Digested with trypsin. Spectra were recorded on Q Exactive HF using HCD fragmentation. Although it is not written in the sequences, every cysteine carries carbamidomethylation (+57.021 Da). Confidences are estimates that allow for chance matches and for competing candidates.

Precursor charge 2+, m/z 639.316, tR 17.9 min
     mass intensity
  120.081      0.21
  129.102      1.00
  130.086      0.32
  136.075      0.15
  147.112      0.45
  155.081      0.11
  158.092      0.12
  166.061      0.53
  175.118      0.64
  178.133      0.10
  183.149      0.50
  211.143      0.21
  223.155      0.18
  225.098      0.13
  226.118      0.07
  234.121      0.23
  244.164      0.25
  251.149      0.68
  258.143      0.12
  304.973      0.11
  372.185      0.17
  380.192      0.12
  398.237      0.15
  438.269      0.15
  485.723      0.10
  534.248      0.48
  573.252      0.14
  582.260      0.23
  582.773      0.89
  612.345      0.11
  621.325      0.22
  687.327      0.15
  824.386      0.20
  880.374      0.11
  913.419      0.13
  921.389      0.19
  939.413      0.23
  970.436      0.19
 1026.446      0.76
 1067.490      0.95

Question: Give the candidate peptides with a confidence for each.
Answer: LPPGPEHCSGVK (prob. 0.99)

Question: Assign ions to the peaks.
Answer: 129.102: y1-H2O | 130.086: y1-NH3 | 147.112: y1 | 183.149: a2 | 211.143: b2 | 485.723: y9^2 | 534.248: y10^2 | 582.773: y11^2 | 687.327: y6 | 913.419: y8 | 970.436: y9 | 1067.490: y10